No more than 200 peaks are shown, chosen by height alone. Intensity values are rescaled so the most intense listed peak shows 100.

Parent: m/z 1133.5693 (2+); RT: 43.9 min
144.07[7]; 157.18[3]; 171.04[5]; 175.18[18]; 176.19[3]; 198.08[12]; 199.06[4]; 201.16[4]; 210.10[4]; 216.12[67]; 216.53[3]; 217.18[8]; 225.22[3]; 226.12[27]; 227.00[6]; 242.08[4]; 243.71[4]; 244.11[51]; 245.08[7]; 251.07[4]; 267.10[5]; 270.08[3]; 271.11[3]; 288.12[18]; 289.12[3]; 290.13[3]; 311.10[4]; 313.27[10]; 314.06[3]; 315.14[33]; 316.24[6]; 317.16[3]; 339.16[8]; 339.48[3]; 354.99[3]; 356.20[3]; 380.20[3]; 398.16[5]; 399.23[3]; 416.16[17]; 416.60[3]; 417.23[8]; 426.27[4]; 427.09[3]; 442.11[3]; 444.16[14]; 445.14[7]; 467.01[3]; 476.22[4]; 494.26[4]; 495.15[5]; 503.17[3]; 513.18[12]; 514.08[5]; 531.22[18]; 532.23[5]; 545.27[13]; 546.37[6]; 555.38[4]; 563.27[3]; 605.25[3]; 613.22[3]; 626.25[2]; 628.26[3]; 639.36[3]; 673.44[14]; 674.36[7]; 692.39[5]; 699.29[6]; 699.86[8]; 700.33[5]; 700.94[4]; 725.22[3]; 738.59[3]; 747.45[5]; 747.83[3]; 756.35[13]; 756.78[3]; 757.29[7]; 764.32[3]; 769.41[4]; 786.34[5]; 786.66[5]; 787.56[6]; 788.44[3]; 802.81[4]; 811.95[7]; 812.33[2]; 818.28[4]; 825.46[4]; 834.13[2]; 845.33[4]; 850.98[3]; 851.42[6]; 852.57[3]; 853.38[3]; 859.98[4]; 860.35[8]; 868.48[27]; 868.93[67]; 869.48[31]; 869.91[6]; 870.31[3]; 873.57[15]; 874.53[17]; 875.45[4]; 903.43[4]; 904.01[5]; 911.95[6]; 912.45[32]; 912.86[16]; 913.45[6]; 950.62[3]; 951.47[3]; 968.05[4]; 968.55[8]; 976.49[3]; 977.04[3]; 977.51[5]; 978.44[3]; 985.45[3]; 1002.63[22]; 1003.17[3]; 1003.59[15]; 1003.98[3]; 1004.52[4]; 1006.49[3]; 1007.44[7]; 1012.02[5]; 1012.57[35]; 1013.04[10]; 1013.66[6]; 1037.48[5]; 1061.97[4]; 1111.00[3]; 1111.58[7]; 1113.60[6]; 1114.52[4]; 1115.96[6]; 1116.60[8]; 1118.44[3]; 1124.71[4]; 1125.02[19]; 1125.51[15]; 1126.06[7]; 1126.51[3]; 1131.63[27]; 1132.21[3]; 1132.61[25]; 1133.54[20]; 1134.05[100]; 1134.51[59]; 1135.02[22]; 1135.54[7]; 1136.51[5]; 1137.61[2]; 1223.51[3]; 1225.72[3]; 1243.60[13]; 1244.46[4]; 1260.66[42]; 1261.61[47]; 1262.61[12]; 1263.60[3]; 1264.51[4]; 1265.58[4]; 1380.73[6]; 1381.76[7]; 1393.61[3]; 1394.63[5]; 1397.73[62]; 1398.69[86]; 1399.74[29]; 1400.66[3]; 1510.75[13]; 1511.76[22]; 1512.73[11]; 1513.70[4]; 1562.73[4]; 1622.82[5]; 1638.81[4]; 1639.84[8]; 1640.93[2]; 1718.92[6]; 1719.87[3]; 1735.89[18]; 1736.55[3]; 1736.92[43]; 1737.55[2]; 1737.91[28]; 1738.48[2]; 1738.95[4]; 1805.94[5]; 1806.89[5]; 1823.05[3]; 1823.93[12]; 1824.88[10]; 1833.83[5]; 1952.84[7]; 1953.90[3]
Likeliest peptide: [Carbamidomethyl]-SVAESPQLHEEESLKEQLR (confidence 70%)
Measured neutral mass: 2265.124 Da
Ions assigned: a2 216.12 | y14²⁺ 868.93 | y11 1397.73 | b2 244.11 | y10 1260.66 | b3 315.14 | y15²⁺ 912.45 | b8 869.48 | b2-H2O 226.12 | y8 1002.63 | y14 1735.89 | y2 288.12 | y1 175.18 | b5 531.22 | y3 or a4 416.16 | y7 873.57 | y5 673.44 | b4 444.16 | b7 756.35 | y12 1510.75 | y10-NH3 1243.60 | y4 545.27 | b5-H2O 513.18 | y5 isotope 674.36 | y11-NH3 1380.73 | y9-H2O 1113.60 | b8-H2O 851.42 | y14-NH3 1718.92 | y4 isotope 546.37 | b5 isotope 532.23 | b5-H2O isotope 514.08 | b16-NH3 1833.83 | y15-NH3 isotope 1806.89 | y15-NH3 1805.94 | y13 1638.81 | b4-H2O 426.27 | b11 1264.51 | y10-NH3 isotope 1244.46 | b9 1006.49 | y14-NH3 isotope 1719.87 | b6 628.26 | b12 1393.61 | b10-NH3 1118.44

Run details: The proteins underwent trypsin digestion. MS2 fragmentation method: HCD. MS2 resolution: low (0.5 m/z tolerance).